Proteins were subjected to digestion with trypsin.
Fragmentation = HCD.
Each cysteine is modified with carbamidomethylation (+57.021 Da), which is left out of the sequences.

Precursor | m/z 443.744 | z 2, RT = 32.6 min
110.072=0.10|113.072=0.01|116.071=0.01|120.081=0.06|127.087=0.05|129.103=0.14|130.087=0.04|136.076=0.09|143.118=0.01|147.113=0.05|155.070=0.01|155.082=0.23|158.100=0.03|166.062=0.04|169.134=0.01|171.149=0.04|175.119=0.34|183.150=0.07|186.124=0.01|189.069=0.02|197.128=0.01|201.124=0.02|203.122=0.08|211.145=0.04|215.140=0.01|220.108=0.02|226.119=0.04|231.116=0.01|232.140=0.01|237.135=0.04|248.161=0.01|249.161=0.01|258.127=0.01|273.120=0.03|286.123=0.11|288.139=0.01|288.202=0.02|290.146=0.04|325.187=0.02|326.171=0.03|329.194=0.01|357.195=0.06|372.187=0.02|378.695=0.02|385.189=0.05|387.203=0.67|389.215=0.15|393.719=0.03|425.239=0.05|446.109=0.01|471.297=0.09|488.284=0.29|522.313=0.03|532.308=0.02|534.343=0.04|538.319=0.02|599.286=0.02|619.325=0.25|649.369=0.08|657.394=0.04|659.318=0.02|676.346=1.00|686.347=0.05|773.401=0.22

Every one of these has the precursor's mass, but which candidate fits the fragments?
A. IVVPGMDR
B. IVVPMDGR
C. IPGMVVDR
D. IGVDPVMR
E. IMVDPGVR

Pick C, IPGMVVDR. Matched ions (b and y): 5 for A, 5 for B, 9 for C, 3 for D and 3 for E.

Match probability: 99%
What each peak is:
y6 676.35
y7 2+ 387.20
y1 175.12
y4 488.28
y5 619.33
PG internal 155.08
y7 773.40
y3 389.22
PGM internal 286.12
MV-CO internal 203.12
a2 183.15
PGMV internal 385.19
PG-CO internal 127.09
b2 211.15
y2 290.15
y2-NH3 273.12
PGMVVD internal 599.29
GM internal 189.07
y3-NH3 372.19
y6-NH3 659.32
MV internal 231.12
GMV internal 288.14